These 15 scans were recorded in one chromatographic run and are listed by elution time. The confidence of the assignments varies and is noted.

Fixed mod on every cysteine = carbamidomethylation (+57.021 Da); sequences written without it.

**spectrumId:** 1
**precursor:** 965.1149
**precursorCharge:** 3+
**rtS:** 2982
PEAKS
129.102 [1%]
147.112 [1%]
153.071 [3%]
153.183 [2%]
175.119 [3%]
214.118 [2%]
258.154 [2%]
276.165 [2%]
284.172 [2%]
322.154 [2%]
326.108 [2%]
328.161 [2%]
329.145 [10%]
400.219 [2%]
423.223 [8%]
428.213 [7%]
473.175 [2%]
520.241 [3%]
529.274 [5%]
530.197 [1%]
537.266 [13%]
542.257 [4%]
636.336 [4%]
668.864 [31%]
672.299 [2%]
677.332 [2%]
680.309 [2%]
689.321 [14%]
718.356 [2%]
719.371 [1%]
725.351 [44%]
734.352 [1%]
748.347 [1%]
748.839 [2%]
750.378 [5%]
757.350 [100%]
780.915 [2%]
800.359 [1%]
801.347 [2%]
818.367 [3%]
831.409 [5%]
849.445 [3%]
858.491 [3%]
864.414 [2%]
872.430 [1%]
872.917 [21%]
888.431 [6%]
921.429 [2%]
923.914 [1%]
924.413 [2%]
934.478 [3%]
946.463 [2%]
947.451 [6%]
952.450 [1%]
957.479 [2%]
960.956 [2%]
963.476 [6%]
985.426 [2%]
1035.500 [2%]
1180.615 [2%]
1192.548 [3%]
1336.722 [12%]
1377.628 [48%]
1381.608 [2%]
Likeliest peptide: unassigned

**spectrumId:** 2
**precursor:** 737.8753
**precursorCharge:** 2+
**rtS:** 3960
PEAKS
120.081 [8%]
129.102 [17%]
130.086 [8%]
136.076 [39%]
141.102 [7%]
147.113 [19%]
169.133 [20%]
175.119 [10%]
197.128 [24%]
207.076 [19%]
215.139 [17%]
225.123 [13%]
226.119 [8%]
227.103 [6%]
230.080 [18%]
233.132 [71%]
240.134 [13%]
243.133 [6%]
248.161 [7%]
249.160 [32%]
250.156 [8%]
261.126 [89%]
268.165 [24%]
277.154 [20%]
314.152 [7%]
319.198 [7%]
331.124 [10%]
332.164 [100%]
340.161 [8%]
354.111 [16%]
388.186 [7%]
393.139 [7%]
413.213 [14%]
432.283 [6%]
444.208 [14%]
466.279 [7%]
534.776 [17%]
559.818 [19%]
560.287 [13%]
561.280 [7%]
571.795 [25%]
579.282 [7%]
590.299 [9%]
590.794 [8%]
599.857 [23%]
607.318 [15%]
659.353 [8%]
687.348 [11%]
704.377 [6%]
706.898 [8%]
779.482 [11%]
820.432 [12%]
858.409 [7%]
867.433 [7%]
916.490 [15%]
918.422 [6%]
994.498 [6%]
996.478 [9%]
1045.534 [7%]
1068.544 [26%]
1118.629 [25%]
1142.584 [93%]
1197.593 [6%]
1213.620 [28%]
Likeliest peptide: unassigned

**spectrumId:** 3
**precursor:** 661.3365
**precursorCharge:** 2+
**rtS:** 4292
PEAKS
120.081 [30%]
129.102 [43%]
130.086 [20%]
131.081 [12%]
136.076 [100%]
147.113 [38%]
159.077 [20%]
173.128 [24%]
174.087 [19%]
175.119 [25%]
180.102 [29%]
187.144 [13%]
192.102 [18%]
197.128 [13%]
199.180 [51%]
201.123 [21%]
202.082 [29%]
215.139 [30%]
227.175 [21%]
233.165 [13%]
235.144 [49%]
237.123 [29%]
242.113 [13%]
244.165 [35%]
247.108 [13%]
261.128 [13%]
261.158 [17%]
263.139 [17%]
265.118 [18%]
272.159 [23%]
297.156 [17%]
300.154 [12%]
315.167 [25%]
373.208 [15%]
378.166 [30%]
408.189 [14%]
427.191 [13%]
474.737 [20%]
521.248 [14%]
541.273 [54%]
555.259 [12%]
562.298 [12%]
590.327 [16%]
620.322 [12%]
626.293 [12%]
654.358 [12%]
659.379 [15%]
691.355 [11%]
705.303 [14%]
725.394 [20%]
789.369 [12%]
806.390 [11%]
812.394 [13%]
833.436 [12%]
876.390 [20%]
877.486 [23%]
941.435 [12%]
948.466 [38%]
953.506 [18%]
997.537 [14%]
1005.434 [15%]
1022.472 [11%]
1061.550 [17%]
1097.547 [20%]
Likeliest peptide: none found

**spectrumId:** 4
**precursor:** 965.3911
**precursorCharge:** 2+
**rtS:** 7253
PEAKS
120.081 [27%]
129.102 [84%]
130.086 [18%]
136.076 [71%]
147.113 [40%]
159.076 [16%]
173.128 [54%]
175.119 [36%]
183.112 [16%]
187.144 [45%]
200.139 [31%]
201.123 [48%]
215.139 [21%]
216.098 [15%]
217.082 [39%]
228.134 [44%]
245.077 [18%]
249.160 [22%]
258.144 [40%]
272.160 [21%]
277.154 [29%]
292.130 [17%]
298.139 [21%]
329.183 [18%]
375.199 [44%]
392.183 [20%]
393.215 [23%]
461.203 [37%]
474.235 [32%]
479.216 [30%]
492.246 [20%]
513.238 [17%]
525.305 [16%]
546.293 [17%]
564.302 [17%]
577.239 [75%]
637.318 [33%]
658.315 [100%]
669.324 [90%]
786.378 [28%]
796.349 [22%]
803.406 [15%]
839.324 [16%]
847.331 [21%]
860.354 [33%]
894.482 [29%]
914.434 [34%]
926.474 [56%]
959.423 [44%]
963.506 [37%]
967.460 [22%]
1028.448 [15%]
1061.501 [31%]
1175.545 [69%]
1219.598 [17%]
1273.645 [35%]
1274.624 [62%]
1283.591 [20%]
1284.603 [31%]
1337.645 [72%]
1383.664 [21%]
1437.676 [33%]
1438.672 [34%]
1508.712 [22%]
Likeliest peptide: no reliable match

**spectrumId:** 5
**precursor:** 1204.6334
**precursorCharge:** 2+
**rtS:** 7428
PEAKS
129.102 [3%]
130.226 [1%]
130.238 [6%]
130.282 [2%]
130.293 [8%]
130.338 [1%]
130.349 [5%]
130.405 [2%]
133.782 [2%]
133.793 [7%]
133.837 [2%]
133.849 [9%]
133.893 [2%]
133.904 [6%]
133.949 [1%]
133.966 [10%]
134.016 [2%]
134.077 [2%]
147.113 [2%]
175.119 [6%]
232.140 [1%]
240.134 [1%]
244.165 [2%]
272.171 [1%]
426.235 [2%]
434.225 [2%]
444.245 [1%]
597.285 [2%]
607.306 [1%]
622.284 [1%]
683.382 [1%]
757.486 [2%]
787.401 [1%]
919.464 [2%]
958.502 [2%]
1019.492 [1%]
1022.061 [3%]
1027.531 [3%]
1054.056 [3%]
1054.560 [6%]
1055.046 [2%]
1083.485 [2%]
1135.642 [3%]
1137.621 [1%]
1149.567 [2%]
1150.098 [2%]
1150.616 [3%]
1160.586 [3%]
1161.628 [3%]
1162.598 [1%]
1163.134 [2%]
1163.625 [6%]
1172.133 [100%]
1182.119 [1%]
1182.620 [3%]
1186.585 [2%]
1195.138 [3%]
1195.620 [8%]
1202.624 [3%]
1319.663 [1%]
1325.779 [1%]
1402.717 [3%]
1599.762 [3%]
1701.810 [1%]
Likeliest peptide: unidentified

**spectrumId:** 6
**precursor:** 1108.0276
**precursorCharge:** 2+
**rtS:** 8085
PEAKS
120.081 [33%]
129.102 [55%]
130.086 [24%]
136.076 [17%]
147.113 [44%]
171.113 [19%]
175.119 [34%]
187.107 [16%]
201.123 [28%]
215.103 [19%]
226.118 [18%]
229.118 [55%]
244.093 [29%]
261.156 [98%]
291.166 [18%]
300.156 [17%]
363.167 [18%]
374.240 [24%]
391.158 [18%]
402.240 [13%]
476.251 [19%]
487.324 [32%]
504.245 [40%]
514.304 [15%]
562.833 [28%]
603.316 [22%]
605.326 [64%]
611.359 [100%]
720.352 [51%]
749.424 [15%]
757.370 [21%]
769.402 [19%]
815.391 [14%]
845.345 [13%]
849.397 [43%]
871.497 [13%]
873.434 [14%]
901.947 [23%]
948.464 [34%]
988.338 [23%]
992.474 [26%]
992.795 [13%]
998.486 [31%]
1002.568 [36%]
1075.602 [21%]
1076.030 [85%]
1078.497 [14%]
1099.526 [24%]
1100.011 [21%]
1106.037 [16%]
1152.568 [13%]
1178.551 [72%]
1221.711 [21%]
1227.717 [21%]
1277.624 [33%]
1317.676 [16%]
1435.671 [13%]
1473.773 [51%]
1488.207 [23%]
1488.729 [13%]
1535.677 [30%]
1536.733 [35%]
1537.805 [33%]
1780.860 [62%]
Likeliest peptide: [Gln->pyro-Glu]-QATEGPCNM[Oxidation]PKPGVFDLINK
Conf.: very likely
Intensity explained: 29%
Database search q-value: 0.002
Organism: Homo sapiens
Residues whose order the peaks leave open: Q1-E4, P6-M9, P10-K11, P12-V14, F15-D16
Matched peaks: imm(F) at 120.081; y1-18 at 129.102; y1-17 at 130.086; y1 at 147.113; y2 at 261.156; y3 at 374.240; y4 at 487.324; y6 at 749.424; y15^2 at 873.434; y16^2 at 901.947; b9 at 988.338; y9 at 1002.568; parent-64^2 at 1076.030; parent-17^2 at 1099.526; y11 at 1227.717

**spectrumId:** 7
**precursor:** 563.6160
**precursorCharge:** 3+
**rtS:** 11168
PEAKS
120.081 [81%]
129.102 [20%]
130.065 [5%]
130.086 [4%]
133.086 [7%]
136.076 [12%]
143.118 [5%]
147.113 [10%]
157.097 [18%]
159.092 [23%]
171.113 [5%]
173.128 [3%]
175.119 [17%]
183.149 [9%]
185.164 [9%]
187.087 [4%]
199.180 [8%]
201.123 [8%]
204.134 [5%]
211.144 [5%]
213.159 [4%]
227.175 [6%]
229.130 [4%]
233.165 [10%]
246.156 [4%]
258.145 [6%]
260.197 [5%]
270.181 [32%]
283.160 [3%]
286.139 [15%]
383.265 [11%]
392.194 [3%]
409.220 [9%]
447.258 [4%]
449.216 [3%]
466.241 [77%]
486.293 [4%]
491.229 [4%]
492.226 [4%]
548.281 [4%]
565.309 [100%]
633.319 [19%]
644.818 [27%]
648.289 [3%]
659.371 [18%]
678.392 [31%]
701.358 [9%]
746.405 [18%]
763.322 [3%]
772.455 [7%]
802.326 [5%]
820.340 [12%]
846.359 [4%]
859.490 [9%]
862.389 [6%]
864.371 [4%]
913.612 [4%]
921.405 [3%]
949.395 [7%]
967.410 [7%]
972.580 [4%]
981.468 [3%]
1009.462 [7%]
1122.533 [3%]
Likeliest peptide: unidentified

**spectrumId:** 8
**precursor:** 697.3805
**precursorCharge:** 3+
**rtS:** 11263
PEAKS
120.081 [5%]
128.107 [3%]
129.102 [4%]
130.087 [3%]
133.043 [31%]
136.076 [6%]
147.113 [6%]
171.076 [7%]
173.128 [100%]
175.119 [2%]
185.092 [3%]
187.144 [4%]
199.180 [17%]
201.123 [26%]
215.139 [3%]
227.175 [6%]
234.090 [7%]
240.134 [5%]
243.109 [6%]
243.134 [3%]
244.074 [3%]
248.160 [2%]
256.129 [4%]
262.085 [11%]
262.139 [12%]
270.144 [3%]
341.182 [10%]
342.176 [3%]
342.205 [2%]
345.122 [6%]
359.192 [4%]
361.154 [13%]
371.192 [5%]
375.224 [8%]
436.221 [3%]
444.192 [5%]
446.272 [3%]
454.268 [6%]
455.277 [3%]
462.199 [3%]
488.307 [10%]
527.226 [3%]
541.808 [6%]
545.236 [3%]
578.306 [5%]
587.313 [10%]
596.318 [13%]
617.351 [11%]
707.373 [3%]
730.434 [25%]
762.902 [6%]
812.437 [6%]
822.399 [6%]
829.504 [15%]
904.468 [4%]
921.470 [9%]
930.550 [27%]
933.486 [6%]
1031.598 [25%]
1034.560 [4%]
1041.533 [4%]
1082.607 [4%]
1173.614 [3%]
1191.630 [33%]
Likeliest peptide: unidentified

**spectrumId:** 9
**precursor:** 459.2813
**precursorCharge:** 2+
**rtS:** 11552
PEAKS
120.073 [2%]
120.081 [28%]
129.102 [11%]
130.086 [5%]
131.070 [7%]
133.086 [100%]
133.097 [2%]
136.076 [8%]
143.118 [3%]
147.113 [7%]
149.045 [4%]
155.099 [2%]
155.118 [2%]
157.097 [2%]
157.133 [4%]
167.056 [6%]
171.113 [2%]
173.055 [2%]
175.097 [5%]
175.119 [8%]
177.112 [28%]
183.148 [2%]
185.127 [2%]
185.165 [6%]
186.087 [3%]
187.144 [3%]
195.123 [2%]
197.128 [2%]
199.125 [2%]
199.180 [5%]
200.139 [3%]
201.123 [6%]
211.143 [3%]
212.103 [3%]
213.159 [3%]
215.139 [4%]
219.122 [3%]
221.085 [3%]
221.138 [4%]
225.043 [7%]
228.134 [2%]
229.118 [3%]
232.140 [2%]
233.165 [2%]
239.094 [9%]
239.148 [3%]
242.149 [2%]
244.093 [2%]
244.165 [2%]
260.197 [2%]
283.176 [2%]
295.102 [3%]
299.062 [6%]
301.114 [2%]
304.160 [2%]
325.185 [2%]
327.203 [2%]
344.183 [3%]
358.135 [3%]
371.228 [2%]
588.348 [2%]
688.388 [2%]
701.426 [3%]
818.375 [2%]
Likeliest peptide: no peptide assigned

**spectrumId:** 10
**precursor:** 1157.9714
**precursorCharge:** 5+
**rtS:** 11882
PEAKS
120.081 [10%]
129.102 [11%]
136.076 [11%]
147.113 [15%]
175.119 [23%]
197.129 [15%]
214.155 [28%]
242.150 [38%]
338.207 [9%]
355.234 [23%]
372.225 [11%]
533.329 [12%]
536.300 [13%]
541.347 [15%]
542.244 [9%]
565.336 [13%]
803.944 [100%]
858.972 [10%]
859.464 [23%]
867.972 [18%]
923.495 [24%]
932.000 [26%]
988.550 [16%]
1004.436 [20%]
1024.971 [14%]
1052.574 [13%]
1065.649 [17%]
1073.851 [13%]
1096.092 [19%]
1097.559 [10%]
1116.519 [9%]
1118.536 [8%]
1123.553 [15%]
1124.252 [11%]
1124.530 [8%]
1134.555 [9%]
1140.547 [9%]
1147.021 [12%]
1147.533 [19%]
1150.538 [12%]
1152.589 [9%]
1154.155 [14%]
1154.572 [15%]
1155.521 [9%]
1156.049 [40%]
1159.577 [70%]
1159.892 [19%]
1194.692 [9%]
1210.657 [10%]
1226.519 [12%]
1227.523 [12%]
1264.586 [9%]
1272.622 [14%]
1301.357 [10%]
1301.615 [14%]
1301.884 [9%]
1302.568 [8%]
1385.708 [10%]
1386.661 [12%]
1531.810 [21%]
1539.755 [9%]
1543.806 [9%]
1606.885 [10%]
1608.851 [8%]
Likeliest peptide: no peptide assigned

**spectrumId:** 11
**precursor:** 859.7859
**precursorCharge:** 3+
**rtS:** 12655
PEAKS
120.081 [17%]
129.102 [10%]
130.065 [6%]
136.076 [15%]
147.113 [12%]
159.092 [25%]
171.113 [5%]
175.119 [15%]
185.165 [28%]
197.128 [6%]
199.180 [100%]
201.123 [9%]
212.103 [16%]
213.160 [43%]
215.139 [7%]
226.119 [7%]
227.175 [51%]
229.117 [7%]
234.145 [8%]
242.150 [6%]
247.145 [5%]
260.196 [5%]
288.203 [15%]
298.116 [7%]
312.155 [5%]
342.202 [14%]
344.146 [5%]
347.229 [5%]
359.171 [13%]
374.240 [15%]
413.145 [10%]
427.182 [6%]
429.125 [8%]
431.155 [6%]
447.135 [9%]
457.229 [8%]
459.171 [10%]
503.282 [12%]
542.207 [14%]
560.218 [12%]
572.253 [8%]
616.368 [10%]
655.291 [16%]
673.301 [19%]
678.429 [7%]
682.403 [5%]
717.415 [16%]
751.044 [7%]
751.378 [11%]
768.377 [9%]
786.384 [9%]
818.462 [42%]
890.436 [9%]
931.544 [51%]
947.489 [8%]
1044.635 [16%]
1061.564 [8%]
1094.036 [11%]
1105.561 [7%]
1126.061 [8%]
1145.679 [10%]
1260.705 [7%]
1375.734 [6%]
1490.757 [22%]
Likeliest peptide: unidentified

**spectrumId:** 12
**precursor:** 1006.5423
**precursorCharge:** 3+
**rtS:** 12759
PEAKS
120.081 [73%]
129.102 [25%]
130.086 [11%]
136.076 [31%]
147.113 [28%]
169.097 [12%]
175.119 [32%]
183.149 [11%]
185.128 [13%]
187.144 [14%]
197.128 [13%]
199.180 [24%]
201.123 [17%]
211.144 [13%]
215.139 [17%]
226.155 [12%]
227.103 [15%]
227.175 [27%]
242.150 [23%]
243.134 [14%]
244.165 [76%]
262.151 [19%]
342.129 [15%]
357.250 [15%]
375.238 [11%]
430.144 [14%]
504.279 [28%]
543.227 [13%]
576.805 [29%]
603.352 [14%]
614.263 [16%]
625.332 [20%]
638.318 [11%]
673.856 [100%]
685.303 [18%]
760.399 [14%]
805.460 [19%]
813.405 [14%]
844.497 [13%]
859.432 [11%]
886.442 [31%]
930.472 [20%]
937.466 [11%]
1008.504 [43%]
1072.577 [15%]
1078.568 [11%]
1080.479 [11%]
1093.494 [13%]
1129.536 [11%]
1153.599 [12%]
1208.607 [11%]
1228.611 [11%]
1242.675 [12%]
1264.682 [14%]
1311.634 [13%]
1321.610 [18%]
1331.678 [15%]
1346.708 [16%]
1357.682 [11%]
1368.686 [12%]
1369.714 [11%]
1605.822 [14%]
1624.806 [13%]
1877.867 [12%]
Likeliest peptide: no reliable match

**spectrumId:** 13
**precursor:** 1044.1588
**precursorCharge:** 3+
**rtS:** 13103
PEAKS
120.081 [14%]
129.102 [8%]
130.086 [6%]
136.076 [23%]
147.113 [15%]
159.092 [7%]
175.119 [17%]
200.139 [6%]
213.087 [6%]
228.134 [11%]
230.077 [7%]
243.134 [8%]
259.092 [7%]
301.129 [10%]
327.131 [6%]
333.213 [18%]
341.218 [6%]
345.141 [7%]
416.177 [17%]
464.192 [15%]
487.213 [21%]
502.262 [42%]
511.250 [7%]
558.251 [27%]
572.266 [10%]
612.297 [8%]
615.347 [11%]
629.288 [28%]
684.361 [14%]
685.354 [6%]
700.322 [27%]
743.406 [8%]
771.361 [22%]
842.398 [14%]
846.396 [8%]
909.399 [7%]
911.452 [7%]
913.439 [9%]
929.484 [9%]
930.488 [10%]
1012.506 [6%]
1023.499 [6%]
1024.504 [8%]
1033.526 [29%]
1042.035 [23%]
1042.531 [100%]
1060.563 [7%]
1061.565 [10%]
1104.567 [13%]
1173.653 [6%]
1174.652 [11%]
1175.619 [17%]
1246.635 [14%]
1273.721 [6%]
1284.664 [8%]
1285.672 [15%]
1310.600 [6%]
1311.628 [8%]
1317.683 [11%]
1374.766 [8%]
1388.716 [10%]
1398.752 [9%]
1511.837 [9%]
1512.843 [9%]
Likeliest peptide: unassigned

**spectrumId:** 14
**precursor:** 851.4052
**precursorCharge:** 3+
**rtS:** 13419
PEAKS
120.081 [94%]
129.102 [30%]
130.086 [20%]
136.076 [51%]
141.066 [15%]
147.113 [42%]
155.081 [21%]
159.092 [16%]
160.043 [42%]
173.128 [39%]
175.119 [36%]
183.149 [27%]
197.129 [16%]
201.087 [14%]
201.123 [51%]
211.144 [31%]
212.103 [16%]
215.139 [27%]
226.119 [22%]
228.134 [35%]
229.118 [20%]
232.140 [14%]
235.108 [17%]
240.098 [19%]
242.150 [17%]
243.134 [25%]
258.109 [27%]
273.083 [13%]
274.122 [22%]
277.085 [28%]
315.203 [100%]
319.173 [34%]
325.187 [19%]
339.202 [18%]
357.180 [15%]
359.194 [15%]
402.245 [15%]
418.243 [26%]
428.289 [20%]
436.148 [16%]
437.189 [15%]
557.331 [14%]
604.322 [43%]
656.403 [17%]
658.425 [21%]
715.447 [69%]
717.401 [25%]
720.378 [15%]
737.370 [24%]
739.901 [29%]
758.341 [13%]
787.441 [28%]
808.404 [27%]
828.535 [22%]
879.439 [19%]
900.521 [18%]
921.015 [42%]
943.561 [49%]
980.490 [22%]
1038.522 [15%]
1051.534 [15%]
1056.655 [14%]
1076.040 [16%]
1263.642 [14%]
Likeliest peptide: INPLQM[Oxidation]EEEEFM[Oxidation]EIMVEIPAK
Conf.: very likely
Intensity explained: 30%
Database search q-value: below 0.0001
Residues whose order the peaks leave open: I1-N2, L4-E13, P19-A20
Matched peaks: imm(F) at 120.081; y1-18 at 129.102; y1-17 at 130.086; y1 at 147.113; y2-17 at 201.123; b2 at 228.134; y3 at 315.203; b3 at 325.187; internal PLQ at 339.202; y4 at 428.289; y5 at 557.331; y6 at 656.403; y7 at 787.441; y8 at 900.521

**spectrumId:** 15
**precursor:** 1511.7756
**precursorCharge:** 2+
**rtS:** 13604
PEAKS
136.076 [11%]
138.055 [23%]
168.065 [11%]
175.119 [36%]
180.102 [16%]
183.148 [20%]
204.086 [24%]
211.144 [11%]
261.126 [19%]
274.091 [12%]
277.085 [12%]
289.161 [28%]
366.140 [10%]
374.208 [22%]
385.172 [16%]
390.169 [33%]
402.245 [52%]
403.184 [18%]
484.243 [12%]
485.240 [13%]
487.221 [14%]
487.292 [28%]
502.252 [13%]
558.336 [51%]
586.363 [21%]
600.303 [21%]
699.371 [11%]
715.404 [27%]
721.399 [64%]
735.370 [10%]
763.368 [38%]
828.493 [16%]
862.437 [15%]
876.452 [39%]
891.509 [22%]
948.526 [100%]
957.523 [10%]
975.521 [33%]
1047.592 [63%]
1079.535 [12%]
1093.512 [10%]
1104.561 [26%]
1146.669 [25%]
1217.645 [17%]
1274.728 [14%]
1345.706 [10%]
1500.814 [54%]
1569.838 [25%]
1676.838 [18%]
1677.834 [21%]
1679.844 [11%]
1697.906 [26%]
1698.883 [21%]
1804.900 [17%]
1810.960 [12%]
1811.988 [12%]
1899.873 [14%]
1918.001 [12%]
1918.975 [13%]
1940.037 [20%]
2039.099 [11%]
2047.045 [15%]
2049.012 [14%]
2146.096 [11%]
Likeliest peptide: no reliable match

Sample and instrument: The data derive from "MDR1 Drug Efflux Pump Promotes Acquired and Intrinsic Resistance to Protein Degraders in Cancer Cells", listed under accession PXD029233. Material from Homo sapiens was analysed. Recorded for this sample: strain: SUM159; material: cancer cells; resistance: MZ1-resistant; extract: total proteome. The protein sample was treated with trypsin for digestion. The experiment used HCD for fragmentation.